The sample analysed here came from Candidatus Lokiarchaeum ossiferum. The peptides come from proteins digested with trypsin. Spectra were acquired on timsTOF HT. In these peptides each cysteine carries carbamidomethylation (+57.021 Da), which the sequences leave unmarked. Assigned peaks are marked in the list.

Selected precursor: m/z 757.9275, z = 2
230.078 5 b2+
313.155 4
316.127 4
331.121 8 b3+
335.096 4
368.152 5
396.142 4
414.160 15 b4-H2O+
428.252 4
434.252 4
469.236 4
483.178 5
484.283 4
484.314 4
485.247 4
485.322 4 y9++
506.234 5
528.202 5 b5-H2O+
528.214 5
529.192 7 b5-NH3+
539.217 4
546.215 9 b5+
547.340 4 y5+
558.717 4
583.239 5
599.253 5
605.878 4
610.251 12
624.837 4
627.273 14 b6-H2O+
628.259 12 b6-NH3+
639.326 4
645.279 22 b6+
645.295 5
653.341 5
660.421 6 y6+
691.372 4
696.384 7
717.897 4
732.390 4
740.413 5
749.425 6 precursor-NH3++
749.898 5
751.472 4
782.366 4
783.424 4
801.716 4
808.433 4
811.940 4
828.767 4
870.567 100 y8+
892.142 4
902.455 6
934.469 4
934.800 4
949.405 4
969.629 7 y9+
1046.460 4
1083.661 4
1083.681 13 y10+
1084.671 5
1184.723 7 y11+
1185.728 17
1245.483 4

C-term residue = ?
That is lysine (K).

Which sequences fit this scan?
DNTTNVPIILLSSK, 0.99